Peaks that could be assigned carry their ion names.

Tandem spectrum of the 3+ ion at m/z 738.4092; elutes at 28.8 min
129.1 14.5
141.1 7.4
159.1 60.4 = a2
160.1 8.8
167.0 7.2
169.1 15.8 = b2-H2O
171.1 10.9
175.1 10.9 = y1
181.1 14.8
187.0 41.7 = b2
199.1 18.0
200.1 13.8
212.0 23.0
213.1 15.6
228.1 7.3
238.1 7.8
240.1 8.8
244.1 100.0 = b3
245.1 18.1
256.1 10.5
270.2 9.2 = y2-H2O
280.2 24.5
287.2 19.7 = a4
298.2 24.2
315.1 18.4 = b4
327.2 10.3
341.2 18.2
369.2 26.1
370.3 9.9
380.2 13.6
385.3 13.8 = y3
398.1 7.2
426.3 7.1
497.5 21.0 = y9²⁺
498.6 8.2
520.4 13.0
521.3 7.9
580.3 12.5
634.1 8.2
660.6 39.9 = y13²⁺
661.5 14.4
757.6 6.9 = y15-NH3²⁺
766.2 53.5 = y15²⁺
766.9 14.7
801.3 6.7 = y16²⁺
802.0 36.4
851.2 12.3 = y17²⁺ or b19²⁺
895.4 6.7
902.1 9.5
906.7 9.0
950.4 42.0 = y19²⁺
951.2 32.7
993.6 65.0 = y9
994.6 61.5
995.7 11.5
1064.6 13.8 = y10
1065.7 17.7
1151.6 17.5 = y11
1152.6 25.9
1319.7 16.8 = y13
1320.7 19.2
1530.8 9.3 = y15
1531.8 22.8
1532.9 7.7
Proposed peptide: SVGAPTVAPNPASAPSAPQKPLR, almost certain
Formula: C97H161N29O30 | Theoretical neutral mass: 2212.1964 Da | Error: +4.2 ppm | Matched intensity: 47% | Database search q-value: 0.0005

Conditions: Material from Sus scrofa domesticus was analysed. The sample: strain: Yorkshire; material: seminal plasma extracellular vesicles; extract: ultracentrifugation-isolated vesicles, urea lysis, FASP trypsin digest. Protease: trypsin. Fragmentation: HCD; instrument: Orbitrap Fusion. The fragment scans are low resolution (about ±0.5 m/z).